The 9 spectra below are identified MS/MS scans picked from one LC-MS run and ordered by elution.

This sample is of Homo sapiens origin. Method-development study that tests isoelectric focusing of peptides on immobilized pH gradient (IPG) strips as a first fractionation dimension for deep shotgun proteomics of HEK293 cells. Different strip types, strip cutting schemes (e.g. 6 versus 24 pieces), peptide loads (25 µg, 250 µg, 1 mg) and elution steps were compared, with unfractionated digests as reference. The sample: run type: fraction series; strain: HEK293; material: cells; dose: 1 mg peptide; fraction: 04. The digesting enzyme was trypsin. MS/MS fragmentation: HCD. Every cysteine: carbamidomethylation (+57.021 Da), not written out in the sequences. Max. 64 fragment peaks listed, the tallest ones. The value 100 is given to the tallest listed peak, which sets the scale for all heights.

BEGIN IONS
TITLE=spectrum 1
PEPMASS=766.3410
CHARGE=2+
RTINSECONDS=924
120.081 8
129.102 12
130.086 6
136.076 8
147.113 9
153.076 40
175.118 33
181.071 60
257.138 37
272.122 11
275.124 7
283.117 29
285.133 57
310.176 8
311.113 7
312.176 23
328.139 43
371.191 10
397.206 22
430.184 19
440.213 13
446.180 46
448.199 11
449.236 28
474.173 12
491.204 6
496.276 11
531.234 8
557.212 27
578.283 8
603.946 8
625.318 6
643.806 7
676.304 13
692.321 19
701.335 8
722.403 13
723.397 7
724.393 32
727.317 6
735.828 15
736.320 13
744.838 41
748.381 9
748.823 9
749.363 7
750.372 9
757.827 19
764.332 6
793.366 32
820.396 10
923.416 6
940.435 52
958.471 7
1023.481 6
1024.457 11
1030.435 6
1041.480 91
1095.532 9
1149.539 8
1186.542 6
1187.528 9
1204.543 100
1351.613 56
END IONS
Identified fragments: y1+ +R = 175.118; y2+ +H = 312.176; y3+ +H = 449.236; y5+ +NE = 692.321; y6+ +T = 793.366; y7+ +F = 940.435; y8+ +T = 1041.480; y9+ +Y = 1204.543; y10+ +F = 1351.613; y10++ = 676.304; b1+ +(+43.01)-H = 181.071; b2+ +F = 328.139; b3+ +Y = 491.204; y7-NH3+ = 923.416; y8-NH3+ = 1024.457; y9-H2O+ = 1186.542; y9-NH3+ = 1187.528; a1+ = 153.076; parent-NH3++ = 757.827; int HH = 275.124; F immonium = 120.081; Y immonium = 136.076
Peptide: (+43.01)-HFYTFTNEHHR [0.99]
Share of listed intensity explained: 52%
Cleavages seen: 9 of 10

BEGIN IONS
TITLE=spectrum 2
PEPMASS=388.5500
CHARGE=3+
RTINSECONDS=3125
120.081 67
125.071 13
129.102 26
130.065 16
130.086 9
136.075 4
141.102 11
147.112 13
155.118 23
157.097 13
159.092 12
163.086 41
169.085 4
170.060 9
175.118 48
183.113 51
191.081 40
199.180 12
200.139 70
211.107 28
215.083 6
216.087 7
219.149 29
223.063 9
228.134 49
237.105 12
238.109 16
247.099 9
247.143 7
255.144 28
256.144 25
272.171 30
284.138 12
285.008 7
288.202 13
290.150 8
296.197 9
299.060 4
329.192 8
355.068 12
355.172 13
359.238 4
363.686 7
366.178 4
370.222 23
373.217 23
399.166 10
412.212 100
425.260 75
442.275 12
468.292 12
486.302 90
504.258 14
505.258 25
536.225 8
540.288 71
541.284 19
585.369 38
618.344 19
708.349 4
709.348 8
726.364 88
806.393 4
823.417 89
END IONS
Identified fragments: y1+ +R = 175.118; y2+ +I = 288.202; y3+ +H = 425.260; y4+ +N(+0.98) = 540.288; y5+ +W = 726.364; y5++ = 363.686; y6+ +P = 823.417; y6++ = 412.212; b2+ +LN = 228.134; y5-NH3++ = 355.172; y6-NH3+ = 806.393; b2-NH3+ = 211.107; a2+ = 200.139; int PW-CO = 256.144; int PW = 284.138; int N(+0.98)HI = 366.178; int PWN(+0.98) = 399.166; int PWN(+0.98)H = 536.225; W immonium = 159.092
Peptide: LNIPWN(+0.98)HIR [0.90]
Share of listed intensity explained: 46%
Cleavages seen: 7 of 8

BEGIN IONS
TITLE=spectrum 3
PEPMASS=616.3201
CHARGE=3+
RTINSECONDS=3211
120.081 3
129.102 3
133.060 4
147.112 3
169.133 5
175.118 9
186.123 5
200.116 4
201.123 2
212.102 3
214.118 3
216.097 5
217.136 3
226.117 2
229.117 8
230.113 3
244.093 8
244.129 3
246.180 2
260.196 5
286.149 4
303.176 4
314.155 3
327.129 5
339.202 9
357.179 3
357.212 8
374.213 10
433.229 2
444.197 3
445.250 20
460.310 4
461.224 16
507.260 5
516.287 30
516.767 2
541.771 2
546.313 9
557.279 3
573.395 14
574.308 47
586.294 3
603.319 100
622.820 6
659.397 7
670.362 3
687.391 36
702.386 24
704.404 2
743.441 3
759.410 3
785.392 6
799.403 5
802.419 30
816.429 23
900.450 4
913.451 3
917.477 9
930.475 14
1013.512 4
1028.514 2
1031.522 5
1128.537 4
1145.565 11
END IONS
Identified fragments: y1+ +R = 175.118; y2+ +Q = 303.176; y3+ +A = 374.213; y4+ +A = 445.250; y5+ +A = 516.287; y6+ +S = 603.319; y7+ +V = 702.386; y8+ +N = 816.429; y9+ +T = 917.477; b1+ +(+43.01)-R = 200.116; b2+ +N = 314.155; b3+ +F = 461.224; b4+ +I = 574.308; b5+ +L = 687.391; b6+ +D = 802.419; b7+ +Q = 930.475; b8+ +T = 1031.522; b9+ +N = 1145.565; b10++ +V = 622.820; y2-NH3+ = 286.149; y6-NH3+ = 586.294; y8-NH3+ = 799.403; y9-NH3+ = 900.450; y10-NH3+ = 1028.514; b3-NH3+ = 444.197; b4-NH3+ = 557.279; b5-NH3+ = 670.362; b6-NH3+ = 785.392; b7-NH3+ = 913.451; b8-H2O+ = 1013.512; b8-H2O++ = 507.260; b9-NH3+ = 1128.537; a3+ = 433.229; a4+ = 546.313; a5+ = 659.397; int NV-CO = 186.123; int LD-CO = 201.123; int QT-H2O = 212.102; int NV = 214.118; int TN = 216.097; int LD = 229.117; int QT = 230.113; int DQ = 244.093; F immonium = 120.081
Peptide: (+43.01)-RNFILDQTNVSAAAQR [0.99]
Share of listed intensity explained: 85%
Cleavages seen: 15 of 15

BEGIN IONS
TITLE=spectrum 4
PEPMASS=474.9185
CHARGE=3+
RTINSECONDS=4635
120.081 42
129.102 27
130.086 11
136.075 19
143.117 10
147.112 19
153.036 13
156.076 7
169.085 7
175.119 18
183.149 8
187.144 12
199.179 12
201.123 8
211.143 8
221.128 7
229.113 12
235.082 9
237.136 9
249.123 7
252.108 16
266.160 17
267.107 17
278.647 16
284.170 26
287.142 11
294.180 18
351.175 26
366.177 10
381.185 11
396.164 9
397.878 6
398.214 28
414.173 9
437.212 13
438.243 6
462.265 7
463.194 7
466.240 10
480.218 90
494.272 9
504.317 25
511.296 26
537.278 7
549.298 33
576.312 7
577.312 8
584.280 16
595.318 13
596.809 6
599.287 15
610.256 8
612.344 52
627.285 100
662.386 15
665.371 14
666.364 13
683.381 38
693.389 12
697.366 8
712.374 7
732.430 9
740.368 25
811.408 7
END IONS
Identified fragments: y1+ +K = 147.112; y2+ +H = 284.170; y3+ +N = 398.214; y4+ +L = 511.296; y5+ +T = 612.344; y6+ +A = 683.381; b3+ +(+43.01)-AVH = 351.175; b4+ +E = 480.218; b5+ +F = 627.285; b6+ +L = 740.368; b7+ +A = 811.408; y1-H2O+ = 129.102; y1-NH3+ = 130.086; y2-H2O+ = 266.160; y3-NH3+ = 381.185; y4-NH3+ = 494.272; y5-NH3+ = 595.318; y6-H2O+ = 665.371; y10-NH3++ = 596.809; a5+ = 599.287; a6+ = 712.374; int VH = 237.136; int NH = 252.108; int HE = 267.107; int VHE = 366.177; int HEF-H2O = 396.164; int HEF = 414.173; int TLNH = 466.240; F immonium = 120.081
Peptide: (+43.01)-AVHEFLATLNHK [0.98]
Share of listed intensity explained: 63%
Cleavages seen: 9 of 11

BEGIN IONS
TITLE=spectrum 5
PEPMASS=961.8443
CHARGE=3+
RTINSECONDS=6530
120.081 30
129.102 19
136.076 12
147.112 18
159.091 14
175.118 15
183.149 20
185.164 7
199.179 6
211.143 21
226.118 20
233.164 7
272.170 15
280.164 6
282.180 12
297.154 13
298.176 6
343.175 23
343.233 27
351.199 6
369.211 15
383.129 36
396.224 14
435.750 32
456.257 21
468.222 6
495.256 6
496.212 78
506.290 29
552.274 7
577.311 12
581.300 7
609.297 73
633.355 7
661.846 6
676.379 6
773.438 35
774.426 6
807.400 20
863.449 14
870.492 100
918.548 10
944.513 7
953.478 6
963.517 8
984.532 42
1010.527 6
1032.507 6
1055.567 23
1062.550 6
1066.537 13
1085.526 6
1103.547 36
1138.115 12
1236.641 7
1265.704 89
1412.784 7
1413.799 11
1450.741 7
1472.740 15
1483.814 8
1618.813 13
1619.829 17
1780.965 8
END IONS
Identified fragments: y1+ +R = 175.118; y2+ +P = 272.170; y5+ +APH = 577.311; y6+ +V = 676.379; y7+ +P = 773.438; y8+ +P = 870.492; y8++ = 435.750; y9+ +N = 984.532; y10+ +A = 1055.567; y12+ +PL = 1265.704; y12++ = 633.355; y13+ +F = 1412.784; y14+ +A = 1483.814; y17+ +PSI = 1780.965; y22++ = 1138.115; b3+ +(+43.01)-DSH = 383.129; b4+ +L = 496.212; b5+ +I = 609.297; b7+ +PT = 807.400; b9+ +PQ = 1032.507; b10+ +A = 1103.547; b10++ = 552.274; b15+ = 1618.813; b10-H2O+ = 1085.526; a4+ = 468.222; a5+ = 581.300; int IP-CO = 183.149; int IP = 211.143; int PQ = 226.118; int PSI-H2O = 280.164; int PLA = 282.180; int PQA = 297.154; int PSI = 298.176; int APSI = 369.211; int PLAN = 396.224; int PTPQA = 495.256; F immonium = 120.081; y13+ isotope = 1413.799; b15+ isotope = 1619.829
Peptide: (+43.01)-DSHLIPTPQAPSIAFPLANPPVAPHPR [0.99]
Share of listed intensity explained: 75%
Cleavages seen: 17 of 26

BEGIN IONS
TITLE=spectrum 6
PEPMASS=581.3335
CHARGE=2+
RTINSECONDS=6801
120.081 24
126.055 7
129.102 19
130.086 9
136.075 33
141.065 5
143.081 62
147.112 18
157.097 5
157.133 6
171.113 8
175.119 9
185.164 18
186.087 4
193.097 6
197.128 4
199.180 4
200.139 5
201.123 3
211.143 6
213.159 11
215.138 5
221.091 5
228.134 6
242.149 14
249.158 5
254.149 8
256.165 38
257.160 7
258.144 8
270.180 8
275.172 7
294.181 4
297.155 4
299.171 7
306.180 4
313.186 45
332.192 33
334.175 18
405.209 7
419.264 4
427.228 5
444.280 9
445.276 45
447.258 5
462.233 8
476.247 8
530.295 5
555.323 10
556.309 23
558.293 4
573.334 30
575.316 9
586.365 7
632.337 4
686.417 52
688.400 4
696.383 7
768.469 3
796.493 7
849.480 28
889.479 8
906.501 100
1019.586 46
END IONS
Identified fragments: y1+ +K = 147.112; y2+ +Q = 275.172; y3+ +G = 332.192; y4+ +L = 445.276; y5+ +Q = 573.334; y6+ +I = 686.417; y7+ +Y = 849.480; y8+ +G = 906.501; y9+ +L = 1019.586; b1+ +(+43.01)-V = 143.081; b2+ +L = 256.165; b3+ +G = 313.186; b4+ +Y = 476.247; y1-H2O+ = 129.102; y1-NH3+ = 130.086; y2-H2O+ = 257.160; y2-NH3+ = 258.144; y5-NH3+ = 556.309; y8-NH3+ = 889.479; int LG = 171.113; int GQ = 186.087; int GY-CO = 193.097; int GY = 221.091; int IQ = 242.149; int QLG = 299.171; int LGY = 334.175; int QLGQ = 427.228; int LGYI = 447.258; int GYIQ = 462.233; Y immonium = 136.075
Peptide: (+43.01)-VLGYIQLGQK [0.99]
Share of listed intensity explained: 75%
Cleavages seen: 9 of 9

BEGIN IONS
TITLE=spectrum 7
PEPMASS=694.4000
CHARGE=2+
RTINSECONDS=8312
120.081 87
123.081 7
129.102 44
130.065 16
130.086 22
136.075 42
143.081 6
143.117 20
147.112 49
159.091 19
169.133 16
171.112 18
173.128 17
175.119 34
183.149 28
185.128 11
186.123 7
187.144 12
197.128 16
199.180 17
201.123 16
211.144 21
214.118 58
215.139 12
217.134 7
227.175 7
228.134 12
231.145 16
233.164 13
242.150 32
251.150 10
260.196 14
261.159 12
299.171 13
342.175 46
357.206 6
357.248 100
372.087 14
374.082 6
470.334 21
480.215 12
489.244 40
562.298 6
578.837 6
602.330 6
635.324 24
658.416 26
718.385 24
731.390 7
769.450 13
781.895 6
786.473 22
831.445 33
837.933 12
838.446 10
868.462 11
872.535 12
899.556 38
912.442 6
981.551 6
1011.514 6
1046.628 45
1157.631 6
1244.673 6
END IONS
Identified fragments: y1+ +K = 147.112; y2+ +L = 260.196; y3+ +P = 357.248; y4+ +L = 470.334; y6+ +ST = 658.416; y7+ +Q = 786.473; y8+ +I = 899.556; y9+ +F = 1046.628; b2+ +(+43.01)-GL = 214.118; b3+ +Q = 342.175; b4+ +F = 489.244; b5+ +I = 602.330; y1-H2O+ = 129.102; y1-NH3+ = 130.086; y7-NH3+ = 769.450; y10-H2O++ = 578.837; a2+ = 186.123; int LP-CO = 183.149; int TL-CO = 187.144; int TL-H2O = 197.128; int LP = 211.144; int TL = 215.139; int FI-CO = 233.164; int LQ = 242.150; int FI = 261.159; F immonium = 120.081
Peptide: (+43.01)-GLQFIQSTLPLK [0.99]
Share of listed intensity explained: 60%
Cleavages seen: 9 of 11

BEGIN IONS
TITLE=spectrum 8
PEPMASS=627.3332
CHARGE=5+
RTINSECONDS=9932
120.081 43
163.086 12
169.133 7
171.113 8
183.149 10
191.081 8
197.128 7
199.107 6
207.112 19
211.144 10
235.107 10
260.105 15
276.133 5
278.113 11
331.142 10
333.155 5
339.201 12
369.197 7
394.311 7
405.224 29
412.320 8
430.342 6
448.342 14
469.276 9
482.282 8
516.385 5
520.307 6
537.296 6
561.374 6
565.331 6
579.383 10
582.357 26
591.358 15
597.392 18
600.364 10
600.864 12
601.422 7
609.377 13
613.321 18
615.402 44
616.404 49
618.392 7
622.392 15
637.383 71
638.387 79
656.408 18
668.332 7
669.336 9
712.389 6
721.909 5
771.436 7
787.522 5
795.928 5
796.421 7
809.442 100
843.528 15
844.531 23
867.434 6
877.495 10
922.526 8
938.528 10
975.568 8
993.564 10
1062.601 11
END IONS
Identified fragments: y3+ +HGR = 369.197; y4+ +L = 482.282; y5+ +M = 613.321; y6+ +V = 712.389; y7+ +P = 809.442; y7++ = 405.224; y8+ +I = 922.526; y9+ +A = 993.564; y14++ = 795.928; b4+ = 469.276; b5+ +I = 582.357; b9+ = 938.528; b5-NH3+ = 565.331; int AGF = 276.133; int MQA = 331.142; int GFQ = 333.155; int PIQ = 339.201; int PIQMQA = 669.336; F immonium = 120.081
Peptide: LLQNILDAGFQMPTPIQMQAIPVMLHGR [0.90]
Share of listed intensity explained: 33%
Cleavages seen: 11 of 27

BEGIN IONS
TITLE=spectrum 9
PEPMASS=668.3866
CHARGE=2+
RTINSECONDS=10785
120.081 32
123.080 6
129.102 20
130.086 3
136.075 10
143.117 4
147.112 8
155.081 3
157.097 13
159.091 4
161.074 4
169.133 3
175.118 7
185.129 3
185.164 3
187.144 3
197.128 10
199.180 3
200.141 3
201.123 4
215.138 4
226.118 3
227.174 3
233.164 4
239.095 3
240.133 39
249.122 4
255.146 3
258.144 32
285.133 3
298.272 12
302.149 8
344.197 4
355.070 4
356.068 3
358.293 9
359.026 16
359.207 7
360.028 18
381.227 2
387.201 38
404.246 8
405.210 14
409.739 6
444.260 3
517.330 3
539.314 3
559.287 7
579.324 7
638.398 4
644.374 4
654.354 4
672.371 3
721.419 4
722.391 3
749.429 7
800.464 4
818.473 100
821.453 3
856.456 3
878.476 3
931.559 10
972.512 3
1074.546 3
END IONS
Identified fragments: y1+ +K = 147.112; y4+ +GSL = 404.246; y5+ +I = 517.330; y7+ +GF = 721.419; y8+ +P = 818.473; y8++ = 409.739; y9+ +I = 931.559; b1+ +(+43.01)-L = 157.097; b2+ +T = 258.144; b3+ +F = 405.210; b6+ +IPG = 672.371; y1-NH3+ = 130.086; y8-H2O+ = 800.464; b2-H2O+ = 240.133; b3-H2O+ = 387.201; b6-H2O+ = 654.354; a1+ = 129.102; a6+ = 644.374; int PG = 155.081; int SL = 201.123; int TF = 249.122; int PGF = 302.149; int PGFIGS = 559.287; F immonium = 120.081
Peptide: (+43.01)-LTFIPGFIGSLK [0.99]
Share of listed intensity explained: 65%
Cleavages seen: 9 of 11